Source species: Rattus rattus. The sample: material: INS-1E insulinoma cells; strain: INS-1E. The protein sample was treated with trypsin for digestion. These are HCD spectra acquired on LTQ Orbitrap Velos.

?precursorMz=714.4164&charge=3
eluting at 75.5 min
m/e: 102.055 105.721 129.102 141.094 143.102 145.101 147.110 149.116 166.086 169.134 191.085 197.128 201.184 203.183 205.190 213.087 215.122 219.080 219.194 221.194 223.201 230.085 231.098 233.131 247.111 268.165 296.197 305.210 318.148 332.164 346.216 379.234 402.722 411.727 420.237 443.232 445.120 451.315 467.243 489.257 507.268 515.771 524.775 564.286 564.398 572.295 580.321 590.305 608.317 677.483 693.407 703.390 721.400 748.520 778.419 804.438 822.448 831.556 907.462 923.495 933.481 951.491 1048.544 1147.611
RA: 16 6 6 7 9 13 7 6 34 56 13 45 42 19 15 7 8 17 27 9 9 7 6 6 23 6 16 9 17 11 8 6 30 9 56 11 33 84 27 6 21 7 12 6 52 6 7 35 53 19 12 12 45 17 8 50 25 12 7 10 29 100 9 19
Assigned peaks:
451.315: y1+
564.398: y2+
677.483: y3+
748.520: y4+
420.237: b1+
507.268: b2+
608.317: b3+
721.400: b4+
822.448: b5+
951.491: b6+
1048.544: b7+
1147.611: b8+
831.556: y5-CH4SO+
489.257: b2-H2O+
590.305: b3-H2O+
703.390: b4-H2O+
804.438: b5-H2O+
933.481: b6-H2O+
580.321: a3+
693.407: a4+
923.495: a6+
169.134: int. PV-CO
191.085: int. M[+15.9949]A-CO
197.128: int. PV
213.087: int. TE-H2O
219.080: int. M[+15.9949]A
231.098: int. TE
247.111: int. VM[+15.9949]
296.197: int. PVV
318.148: int. VM[+15.9949]A
332.164: int. M[+15.9949]AL
443.232: int. PVVM[+15.9949]
102.055: Imm-E
305.210: intact tag
Peptide: [+304.2054]-DSTLTEPVVM[+15.9949]ALLK[+304.2054]
ID confidence: confident
Competing matches: none close
Intensity explained: 70%
Bond coverage: 12 of 13
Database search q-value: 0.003
Protein: Serine/threonine-protein phosphatase 2A 56 kDa regulatory subunit (Ppp2r5c, A0A8I6A0C3)
Location: 278-291
Order taken from the database: V9-M10